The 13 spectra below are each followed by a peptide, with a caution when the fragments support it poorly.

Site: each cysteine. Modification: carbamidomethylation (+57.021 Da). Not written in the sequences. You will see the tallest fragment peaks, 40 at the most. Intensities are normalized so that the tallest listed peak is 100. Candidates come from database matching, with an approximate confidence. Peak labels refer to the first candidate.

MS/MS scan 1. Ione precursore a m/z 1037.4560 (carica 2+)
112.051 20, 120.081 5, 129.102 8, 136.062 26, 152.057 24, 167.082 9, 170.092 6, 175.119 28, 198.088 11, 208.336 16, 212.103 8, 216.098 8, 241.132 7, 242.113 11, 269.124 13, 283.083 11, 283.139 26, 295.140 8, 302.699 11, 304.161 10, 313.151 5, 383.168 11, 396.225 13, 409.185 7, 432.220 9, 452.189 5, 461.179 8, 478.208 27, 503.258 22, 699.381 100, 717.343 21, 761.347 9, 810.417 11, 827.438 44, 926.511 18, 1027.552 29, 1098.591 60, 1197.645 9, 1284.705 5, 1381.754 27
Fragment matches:
  175.119 y1
  304.161 y2
  432.220 y3
  503.258 y4
  699.381 y6
  827.438 y7
  926.511 y8
  1027.552 y9
  1098.591 y10
  1197.645 y11
  1284.705 y12
  1381.754 y13
  810.417 y7-NH3
  242.113 b3-H3PO4
  313.151 b4-H3PO4
  396.225 internal QPVA
Rank 1: TS[+79.9663]AANS[+79.9663]PSVATVQPVAQER via the M+1 peak
ID confidence: moderate
Not ruled out: T[+79.9663]SAANS[+79.9663]PSVATVQPVAQER via the M+1 peak - very weak

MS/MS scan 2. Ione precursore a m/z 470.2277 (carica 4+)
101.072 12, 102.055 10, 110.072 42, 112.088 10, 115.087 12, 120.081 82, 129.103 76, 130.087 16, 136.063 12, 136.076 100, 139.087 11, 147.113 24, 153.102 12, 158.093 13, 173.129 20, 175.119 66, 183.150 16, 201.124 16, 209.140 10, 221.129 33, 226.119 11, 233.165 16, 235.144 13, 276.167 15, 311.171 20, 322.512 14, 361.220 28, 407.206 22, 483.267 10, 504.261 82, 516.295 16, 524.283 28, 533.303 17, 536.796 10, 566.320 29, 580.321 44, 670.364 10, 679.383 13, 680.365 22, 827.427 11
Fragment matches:
  175.119 y1
  276.167 y2
  407.206 y3
  504.261 y4
  158.093 y1-NH3
  112.088 R-NH3 immonium
  136.076 Y immonium
Rank 1: YDKYGRPLTT[+79.9663]PPMTR via the M+2 peak
ID confidence: weak
Not ruled out: YDKYGRPLT[+79.9663]TPPMTR via the M+2 peak - very weak; YDKY[+79.9663]GRPLTTPPMTR via the M+2 peak - very weak

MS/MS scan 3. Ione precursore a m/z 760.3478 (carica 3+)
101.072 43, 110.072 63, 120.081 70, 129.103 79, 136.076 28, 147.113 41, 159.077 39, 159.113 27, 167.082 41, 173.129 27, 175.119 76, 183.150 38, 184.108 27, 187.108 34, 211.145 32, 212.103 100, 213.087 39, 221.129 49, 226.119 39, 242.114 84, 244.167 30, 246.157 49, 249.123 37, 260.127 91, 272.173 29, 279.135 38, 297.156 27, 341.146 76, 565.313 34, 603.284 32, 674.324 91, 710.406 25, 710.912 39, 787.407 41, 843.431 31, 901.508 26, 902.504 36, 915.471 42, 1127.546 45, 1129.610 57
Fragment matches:
  175.119 y1
  246.157 y2
  603.284 y5
  674.324 y6
  787.407 y7
  915.471 y8
  1127.546 y10
  249.123 b2
  843.431 b8-H3PO4
  221.129 a2
  341.146 internal PDQ
  101.072 Q immonium
  120.081 F immonium
Rank 1: TFLS[+79.9663]SDPLPNPDQLANNEAR
ID confidence: weak
Not ruled out: TFLSS[+79.9663]DPLPNPDQLANNEAR - weak

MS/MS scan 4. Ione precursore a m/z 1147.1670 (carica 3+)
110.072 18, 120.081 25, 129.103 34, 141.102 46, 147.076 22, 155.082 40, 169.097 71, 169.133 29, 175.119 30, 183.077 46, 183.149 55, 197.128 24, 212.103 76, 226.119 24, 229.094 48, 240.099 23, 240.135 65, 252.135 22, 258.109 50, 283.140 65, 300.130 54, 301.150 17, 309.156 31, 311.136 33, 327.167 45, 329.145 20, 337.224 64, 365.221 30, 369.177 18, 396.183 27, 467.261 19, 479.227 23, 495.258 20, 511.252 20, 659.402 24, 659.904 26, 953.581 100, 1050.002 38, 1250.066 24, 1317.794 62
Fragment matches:
  511.252 y4
  258.109 b3
  329.145 b4
  129.103 y1-H2O
  147.076 y2-NH3++
  1250.066 y23-H3PO4++
  183.077 b2-H2O
  240.099 b3-H2O
  311.136 b4-H2O
  479.227 b6-H2O
  301.150 a4
  110.072 H immonium
Rank 1: EAGAPAASSVPVGSVLDAHVS[+79.9663]EEDDNNNNSNYK via the M+2 peak
ID confidence: very weak
Not ruled out: EAGAPAASSVPVGS[+79.9663]VLDAHVSEEDDNNNNSNYK via the M+2 peak - very weak; EAGAPAASS[+79.9663]VPVGSVLDAHVSEEDDNNNNSNYK via the M+2 peak - very weak

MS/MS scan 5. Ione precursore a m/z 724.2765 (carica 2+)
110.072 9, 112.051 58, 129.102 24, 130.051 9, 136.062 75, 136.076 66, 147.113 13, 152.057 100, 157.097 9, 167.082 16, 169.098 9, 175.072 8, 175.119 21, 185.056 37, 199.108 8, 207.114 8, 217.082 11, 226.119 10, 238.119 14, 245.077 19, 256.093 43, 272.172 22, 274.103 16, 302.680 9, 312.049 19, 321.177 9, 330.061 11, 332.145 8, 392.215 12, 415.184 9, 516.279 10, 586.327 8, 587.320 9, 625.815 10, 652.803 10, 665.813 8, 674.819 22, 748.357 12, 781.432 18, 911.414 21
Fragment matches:
  147.113 y1
  321.177 y3
  392.215 y4
  274.103 b3
  129.102 y1-H2O
  748.357 y8-H3PO4
  911.414 y9-H3PO4
  185.056 b2-H2O
  256.093 b3-H2O
  175.072 a2
  136.076 Y immonium
Rank 1: DSAYYS[+79.9663]ATDASSK via the M+2 peak
ID confidence: moderate
Not ruled out: DSAYYSAT[+79.9663]DASSK via the M+2 peak - very weak

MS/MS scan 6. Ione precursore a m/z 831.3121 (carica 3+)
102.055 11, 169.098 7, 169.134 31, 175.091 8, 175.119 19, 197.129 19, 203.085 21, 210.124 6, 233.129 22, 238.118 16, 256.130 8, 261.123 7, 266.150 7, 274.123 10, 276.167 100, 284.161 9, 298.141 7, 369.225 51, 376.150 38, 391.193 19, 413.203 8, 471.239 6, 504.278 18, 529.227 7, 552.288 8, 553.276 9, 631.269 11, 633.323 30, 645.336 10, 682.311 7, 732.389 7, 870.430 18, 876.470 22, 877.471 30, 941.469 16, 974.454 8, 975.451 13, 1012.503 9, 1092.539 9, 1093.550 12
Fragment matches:
  175.119 y1
  276.167 y2
  391.193 y3
  504.278 y4
  633.323 y5
  732.389 y6
  261.123 b2
  376.150 b3
  631.269 b6
  233.129 a2
  238.118 internal PSA-H2O
  256.130 internal PSA
  102.055 E immonium
Rank 1: PYDPSALS[+79.9663]DEEAAS[+79.9663]S[+79.9663]VELDTR
ID confidence: moderate
Not ruled out: none close

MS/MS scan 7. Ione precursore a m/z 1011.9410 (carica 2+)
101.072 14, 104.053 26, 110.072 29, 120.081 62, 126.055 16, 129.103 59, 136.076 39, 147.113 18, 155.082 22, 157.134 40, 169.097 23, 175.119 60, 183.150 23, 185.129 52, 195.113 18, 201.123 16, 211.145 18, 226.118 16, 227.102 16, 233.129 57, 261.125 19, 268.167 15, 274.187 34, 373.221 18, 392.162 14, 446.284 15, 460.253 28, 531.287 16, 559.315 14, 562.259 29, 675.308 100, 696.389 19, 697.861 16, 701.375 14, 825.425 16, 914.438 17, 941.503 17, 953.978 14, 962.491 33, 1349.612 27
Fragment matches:
  175.119 y1
  274.187 y2
  460.253 y4
  559.315 y5
  696.389 y6
  825.425 y7
  185.129 b2
  562.259 y10-H3PO4++
  1349.612 y12-H3PO4
  675.308 y12-H3PO4++
  157.134 a2
  227.102 internal PE
  233.129 internal PY-CO
  261.125 internal PY
  392.162 internal MPY
  104.053 M immonium
  110.072 H immonium
  136.076 Y immonium
Rank 1: AIMPYPES[+79.9663]NDEHVGEVR
ID confidence: moderate
Not ruled out: none close

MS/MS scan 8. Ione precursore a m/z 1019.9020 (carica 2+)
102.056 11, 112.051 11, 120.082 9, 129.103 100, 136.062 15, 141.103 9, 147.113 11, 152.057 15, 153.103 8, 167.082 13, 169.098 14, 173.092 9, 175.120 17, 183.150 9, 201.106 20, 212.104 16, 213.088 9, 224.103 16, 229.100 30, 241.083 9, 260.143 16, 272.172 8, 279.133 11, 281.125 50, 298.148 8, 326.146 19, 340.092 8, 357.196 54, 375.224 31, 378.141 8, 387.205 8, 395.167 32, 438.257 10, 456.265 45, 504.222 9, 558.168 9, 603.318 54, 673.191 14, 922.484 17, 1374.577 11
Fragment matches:
  375.224 y3
  603.318 y5
  1374.577 y12
  173.092 b2
  340.092 b3
  102.056 E immonium
Rank 1: ATS[+79.9663]PNNPDDDDDVPMKVE
ID confidence: moderate
Not ruled out: none close

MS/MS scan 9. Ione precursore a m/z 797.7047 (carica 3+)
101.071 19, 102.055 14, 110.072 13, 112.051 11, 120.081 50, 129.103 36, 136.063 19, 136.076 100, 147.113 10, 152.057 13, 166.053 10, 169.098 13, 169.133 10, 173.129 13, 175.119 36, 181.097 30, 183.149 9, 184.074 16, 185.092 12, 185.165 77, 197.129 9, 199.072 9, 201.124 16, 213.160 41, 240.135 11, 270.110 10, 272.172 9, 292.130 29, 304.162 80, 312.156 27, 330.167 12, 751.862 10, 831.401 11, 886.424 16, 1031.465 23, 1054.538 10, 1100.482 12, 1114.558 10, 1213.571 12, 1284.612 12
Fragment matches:
  175.119 y1
  304.162 y2
  1031.465 y8
  213.160 b2
  1100.482 y9-H3PO4
  1213.571 y10-H3PO4
  1284.612 y11-H3PO4
  751.862 y13-H3PO4++
  185.165 a2
  292.130 internal YQ
  101.071 Q immonium
  102.055 E immonium
  120.081 F immonium
  136.076 Y immonium
Rank 1: IVYQQSAFAALS[+79.9663]PKEEEDER via the M+1 peak
ID confidence: weak
Not ruled out: none close

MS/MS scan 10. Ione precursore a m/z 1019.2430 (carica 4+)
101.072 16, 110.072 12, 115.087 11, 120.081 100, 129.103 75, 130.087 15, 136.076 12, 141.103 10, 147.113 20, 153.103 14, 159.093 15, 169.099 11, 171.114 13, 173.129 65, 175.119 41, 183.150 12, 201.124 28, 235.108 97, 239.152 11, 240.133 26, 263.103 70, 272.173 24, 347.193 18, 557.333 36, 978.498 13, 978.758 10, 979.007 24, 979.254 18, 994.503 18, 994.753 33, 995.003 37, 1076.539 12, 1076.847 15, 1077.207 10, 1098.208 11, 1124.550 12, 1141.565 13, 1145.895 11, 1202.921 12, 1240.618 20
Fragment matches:
  175.119 y1
  1141.565 y12
  1124.550 y12-NH3
  239.152 b2-H2O
  240.133 b2-NH3
  120.081 b2-H2O++
  994.503 p-H3PO4++++
  101.072 Q immonium
  994.753 p-H3PO4++++ isotope
  995.003 p-H3PO4++++ 2nd isotope
Rank 1: KQLGLGS[+79.9663]PGSESM[+15.9949]SRPGSVAPVVNEQSRPPPAASGTSNSR via the M+1 peak
ID confidence: very weak
Not ruled out: none close

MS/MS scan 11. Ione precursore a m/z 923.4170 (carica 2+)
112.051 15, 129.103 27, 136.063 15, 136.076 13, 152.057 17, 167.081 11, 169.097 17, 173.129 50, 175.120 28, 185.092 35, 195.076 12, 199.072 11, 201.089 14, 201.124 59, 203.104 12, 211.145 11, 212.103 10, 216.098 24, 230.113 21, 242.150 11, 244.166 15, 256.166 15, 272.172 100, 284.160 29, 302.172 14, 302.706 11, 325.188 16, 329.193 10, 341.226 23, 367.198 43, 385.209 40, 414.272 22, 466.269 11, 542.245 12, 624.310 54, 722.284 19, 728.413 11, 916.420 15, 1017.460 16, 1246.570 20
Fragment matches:
  175.120 y1
  272.172 y2
  722.284 y6
  201.124 b2
  302.172 b3
  624.310 y6-H3PO4
  916.420 y8-H3PO4
  1017.460 y9-H3PO4
  1246.570 y11-H3PO4
  284.160 b3-H2O
  385.209 b4-H2O
  173.129 a2
  169.097 internal PA
  185.092 internal TT-H2O
  203.104 internal TT
  212.103 internal TQ-H2O
  230.113 internal TQ
  136.076 Y immonium
Rank 1: SITTVTQTYEPADS[+79.9663]PR
ID confidence: very strong
Not ruled out: none close

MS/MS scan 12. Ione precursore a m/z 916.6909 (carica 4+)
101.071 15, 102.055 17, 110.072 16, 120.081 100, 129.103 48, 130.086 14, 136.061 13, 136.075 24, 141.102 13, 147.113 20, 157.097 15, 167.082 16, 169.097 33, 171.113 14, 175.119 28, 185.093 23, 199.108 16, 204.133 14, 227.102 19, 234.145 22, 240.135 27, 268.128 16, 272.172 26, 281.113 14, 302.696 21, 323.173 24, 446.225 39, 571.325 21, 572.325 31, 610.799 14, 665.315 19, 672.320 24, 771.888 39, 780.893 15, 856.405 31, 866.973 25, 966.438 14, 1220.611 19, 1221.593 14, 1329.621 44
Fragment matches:
  147.113 y1
  234.145 y2
  446.225 y4
  672.320 y6
  856.405 y8
  1329.621 y13
  665.315 y13++
  1220.611 b10
  780.893 b14++
  129.103 y1-H2O
  130.086 y1-NH3
  771.888 b14-H2O++
  240.135 internal PAA
  102.055 E immonium
Rank 1: RAT[+79.9663]NKVEVEIPAATIEESDSIPSTTSPSPEPDSK via the M+1 peak
ID confidence: weak
Not ruled out: none close

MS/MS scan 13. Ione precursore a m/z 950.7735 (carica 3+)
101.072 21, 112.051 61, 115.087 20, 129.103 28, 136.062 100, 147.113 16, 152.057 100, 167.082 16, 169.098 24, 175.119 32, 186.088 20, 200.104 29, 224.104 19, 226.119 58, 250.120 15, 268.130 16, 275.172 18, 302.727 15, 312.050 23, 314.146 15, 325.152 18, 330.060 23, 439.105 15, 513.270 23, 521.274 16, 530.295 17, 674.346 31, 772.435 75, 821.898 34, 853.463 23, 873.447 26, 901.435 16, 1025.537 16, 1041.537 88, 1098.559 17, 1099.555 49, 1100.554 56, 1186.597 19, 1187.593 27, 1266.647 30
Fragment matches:
  147.113 y1
  275.172 y3
  530.295 y6
  674.346 y8
  873.447 y10
  1041.537 y12
  521.274 y12++
  1266.647 y14
  186.088 b2
  314.146 b3
  129.103 y1-H2O
  513.270 y6-NH3
  101.072 Q immonium
Rank 1: GQQAAAVSASASASGSAT[+79.9663]PQPAAQGSGPTGAK via the M+1 peak
ID confidence: very weak
Not ruled out: GQQAAAVS[+79.9663]ASASASGSATPQPAAQGSGPTGAK via the M+1 peak - very weak; GQQAAAVSAS[+79.9663]ASASGSATPQPAAQGSGPTGAK via the M+1 peak - very weak; GQQAAAVSASAS[+79.9663]ASGSATPQPAAQGSGPTGAK via the M+1 peak - very weak

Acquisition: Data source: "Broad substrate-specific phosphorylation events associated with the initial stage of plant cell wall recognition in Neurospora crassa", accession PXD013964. The sample analysed here came from Neurospora crassa. Digestion: trypsin. Measured on Q Exactive.